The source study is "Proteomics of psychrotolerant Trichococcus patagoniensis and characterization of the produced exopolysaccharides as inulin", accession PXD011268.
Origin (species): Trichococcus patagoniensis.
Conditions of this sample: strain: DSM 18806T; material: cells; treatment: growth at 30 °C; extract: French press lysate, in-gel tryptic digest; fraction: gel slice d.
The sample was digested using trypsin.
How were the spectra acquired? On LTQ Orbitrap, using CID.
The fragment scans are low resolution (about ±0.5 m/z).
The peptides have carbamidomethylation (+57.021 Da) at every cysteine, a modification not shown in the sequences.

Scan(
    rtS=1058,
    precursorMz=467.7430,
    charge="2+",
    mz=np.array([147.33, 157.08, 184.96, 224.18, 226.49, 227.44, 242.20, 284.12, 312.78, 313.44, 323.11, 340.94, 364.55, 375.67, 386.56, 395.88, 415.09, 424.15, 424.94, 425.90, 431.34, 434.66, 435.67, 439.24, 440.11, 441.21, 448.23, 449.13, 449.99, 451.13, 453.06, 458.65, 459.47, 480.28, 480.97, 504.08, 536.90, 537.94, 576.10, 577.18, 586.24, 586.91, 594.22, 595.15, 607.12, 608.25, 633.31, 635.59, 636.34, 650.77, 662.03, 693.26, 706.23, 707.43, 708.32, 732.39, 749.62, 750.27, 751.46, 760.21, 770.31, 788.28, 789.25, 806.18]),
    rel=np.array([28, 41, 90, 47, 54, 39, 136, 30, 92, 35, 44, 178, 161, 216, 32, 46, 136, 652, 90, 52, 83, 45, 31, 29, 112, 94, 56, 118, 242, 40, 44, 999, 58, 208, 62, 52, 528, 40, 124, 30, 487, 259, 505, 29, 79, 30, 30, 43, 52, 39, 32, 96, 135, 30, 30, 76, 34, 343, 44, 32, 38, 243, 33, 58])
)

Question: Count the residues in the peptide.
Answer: Its length is 8 residues.

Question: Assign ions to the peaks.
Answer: 157.08 a2 | 184.96 b2 | 242.20 b3 | 284.12 y2 | 323.11 b4-H2O | 375.67 y6++ | 424.15 y7++ | 431.34 y3 | 458.65 p-H2O++ | 504.08 b5 | 594.22 y4 | 595.15 y4 iso1 | 633.31 b6-H2O | 693.26 y5 | 750.27 y6 | 751.46 y6 iso1 | 770.31 b7-H2O | 788.28 b7 | 789.25 b7 iso1

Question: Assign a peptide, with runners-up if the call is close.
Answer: SPGVYFHK (very strong)

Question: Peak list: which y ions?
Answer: y2, y3, y4, y5, y6 and y7.

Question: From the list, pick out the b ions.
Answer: b2, b3, b5 and b7.